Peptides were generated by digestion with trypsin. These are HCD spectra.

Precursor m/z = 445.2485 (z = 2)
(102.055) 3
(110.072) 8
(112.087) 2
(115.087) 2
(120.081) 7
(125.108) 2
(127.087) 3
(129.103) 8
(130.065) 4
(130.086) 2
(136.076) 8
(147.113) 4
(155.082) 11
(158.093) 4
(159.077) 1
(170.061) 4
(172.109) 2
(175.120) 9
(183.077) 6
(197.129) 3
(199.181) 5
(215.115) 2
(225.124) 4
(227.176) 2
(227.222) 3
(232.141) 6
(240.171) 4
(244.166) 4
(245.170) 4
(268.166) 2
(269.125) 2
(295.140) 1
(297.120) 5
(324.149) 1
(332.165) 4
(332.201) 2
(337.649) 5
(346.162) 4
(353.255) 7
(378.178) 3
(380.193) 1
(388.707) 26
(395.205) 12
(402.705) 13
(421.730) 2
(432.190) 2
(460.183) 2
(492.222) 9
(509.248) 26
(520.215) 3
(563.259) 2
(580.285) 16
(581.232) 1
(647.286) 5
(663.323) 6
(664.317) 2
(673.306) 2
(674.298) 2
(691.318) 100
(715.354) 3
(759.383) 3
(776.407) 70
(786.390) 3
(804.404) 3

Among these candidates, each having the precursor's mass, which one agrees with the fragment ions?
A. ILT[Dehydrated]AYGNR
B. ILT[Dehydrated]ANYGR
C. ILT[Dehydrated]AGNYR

Answer: B, ILT[Dehydrated]ANYGR.

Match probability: 90%
Peak assignments: y1 = 175.120, y2 = 232.141, y3 = 395.205, y4 = 509.248, y5 = 580.285, y6 = 663.323, y6++ = 332.165, y7 = 776.407, y7++ = 388.707, b2 = 227.176, y1-NH3 = 158.093, y2-NH3 = 215.115, y3-NH3 = 378.178, y4-NH3 = 492.222, y5-NH3 = 563.259, y7-NH3 = 759.383, y7-NH3++ = 380.193, a2 = 199.181, int(T[Dehydrated]A-CO) = 127.087, int(T[Dehydrated]A) = 155.082, int(LT[Dehydrated]) = 197.129, int(LT[Dehydrated]A) = 268.166, int(T[Dehydrated]AN) = 269.125, int(T[Dehydrated]ANY) = 432.190, immonium R-NH3 = 112.087, immonium Y = 136.076